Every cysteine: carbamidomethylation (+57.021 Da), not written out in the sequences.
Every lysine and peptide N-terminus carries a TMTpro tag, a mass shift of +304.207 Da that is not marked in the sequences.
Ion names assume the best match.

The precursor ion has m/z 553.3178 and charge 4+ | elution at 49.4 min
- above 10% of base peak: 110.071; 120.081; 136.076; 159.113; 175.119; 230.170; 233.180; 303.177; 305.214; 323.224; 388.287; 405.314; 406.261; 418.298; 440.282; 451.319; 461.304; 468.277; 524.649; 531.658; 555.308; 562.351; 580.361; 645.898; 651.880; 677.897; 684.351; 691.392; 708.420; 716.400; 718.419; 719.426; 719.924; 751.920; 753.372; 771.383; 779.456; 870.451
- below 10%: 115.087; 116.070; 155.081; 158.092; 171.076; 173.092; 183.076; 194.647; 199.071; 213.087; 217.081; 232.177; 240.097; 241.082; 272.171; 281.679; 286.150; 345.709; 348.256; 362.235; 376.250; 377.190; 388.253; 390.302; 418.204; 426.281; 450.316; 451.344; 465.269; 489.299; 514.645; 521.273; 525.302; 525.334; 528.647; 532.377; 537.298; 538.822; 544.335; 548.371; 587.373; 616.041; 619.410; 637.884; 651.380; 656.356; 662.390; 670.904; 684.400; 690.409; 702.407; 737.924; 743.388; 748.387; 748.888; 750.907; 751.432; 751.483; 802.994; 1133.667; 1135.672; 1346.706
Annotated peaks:
y1+: 451.32
tag ion: 305.21
y2+: 580.36
b4+: 771.38
b6++: 651.88
b4-H2O+: 753.37
b3+: 684.35
y2-H2O+: 562.35
y3+: 708.42
b1+: 468.28
b7++: 716.40
y3-NH3+: 691.39
b2+: 555.31
b8++: 751.92
a1+: 440.28
imm Y: 136.08
y4+: 779.46
b5+: 870.45
y2-H2O++: 281.68
y6++: 670.90
b2-H2O+: 537.30
SVK internal: 619.41
y3-H2O+: 690.41
y6-NH3++: 662.39
a4+: 743.39
a3+: 656.36
y3-H2O++: 345.71
Top candidate: YSESVKEAQEK
How sure: confident, 99%
Formula: C79[13C]21H163N17[15N]6O31; Intensity explained: 44%; Cleavages seen: 10 of 10; Protein: Tropomyosin beta chain (TPM2, P07951); Position in protein: 60-70; Species: Homo sapiens; Measured neutral mass: 2209.242 Da; Residues whose order the peaks leave open: none

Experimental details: Material from Homo sapiens was analysed. enzyme=trypsin. Run on Orbitrap Exploris 480, fragmented with HCD.